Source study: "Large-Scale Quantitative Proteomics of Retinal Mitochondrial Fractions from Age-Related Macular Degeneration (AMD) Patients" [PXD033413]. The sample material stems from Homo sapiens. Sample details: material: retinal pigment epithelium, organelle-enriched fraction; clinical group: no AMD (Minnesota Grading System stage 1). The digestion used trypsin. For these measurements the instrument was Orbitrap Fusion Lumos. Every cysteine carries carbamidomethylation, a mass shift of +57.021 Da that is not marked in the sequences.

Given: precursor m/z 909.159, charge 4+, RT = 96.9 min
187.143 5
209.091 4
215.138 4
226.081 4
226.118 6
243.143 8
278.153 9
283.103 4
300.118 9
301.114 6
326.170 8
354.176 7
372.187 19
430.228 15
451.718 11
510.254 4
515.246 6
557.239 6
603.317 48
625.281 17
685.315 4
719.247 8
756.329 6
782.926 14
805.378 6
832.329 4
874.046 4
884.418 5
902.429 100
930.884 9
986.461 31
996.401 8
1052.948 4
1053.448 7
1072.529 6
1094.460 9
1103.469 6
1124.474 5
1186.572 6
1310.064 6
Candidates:
* NKEPSEVDDAEDKCENMITIENGIPSDPLDMK: 90%
PTMs: only the fixed ones
Matched intensity: 76%
Bond coverage: 14 of 31
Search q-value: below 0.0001
From protein: Collectrin (CLTRN, Q9HBJ8)
Protein positions: 173-204
Species: Homo sapiens
Measured neutral mass: 3632.607 Da
Order taken from the database: N1-K2, P4-E6, V7-N16, I20-E21, S26-D27, P28-D30, M31-K32
Fragment annotation:
- 187.143: int(IT-CO)
- 215.138: int(IT)
- 226.118: b2-NH3
- 243.143: b2
- 278.153: y2
- 283.103: int(ENG-H2O)
- 300.118: int(PSD)
- 301.114: int(ENG)
- 326.170: int(DPL)
- 354.176: b3-H2O
- 372.187: b3
- 451.718: y8^2
- 510.254: int(PSDPL)
- 603.317: y5
- 625.281: int(PSDPLD)
- 685.315: b6
- 805.378: y7
- 884.418: y8-H2O
- 902.429: y8
- 930.884: b16^2
- 996.401: b17^2
- 1052.948: b18^2
- 1053.448: b18^2 iso1
- 1072.529: y10
- 1094.460: b19-H2O^2
- 1103.469: b19^2
- 1186.572: y11
- 1310.064: b23^2
Another precursor seems to contribute: DCGEWAIPGGMVDPGEK, 2+, precursor 909.39. Ions: y4 430.228, b6 719.247, b7 832.329, y10 986.461